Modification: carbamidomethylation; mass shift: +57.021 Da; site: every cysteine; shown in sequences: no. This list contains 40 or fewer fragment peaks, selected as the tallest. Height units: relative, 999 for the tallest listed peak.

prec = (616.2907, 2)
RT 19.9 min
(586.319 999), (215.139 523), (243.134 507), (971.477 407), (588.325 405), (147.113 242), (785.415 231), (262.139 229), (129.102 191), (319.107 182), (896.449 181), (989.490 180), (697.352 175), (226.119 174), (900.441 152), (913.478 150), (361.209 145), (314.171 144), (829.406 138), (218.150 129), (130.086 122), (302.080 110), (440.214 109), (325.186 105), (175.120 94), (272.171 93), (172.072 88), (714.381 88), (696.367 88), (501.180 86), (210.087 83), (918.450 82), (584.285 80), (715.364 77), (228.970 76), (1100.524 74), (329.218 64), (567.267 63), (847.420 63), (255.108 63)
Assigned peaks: 147.11 = y1 +K; 262.14 = y2 +D; 361.21 = y3 +V; 586.32 = y5 +PQ; 714.38 = y6 +Q; 785.42 = y7 +A; 913.48 = y8 +Q; 172.07 = b2 +NG; 319.11 = b3 +M[Oxidation]; 129.10 = y1-H2O; 130.09 = y1-NH3; 696.37 = y6-H2O; 697.35 = y6-NH3; 896.45 = y8-NH3; 255.11 = b3-CH4SO; 302.08 = b3-NH3; 501.18 = b5-NH3; 226.12 = int(QP); 325.19 = int(PQV); 440.21 = int(PQVD)
Proposed sequence: NGM[Oxidation]QAQPQVDK
Confidence in the match: 99%
Mods: oxidation on M3
Molecular formula: C49H82N16O19S
Precursor mass error: +0.5 ppm
Cleavages seen: 8 of 10
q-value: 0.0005
Measured neutral mass: 1230.567 Da
Order not fixed by the main ion series: N1-G2, P7-Q8

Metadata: Recorded for this sample: organism: Metallosphaera javensis and Candidatus Micrarchaeota ARM-1; material: whole cells; treatment: co-culture with symbiont ARM-1. The sample was digested using trypsin. Instrument: Orbitrap Exploris 480 (fragmentation by HCD).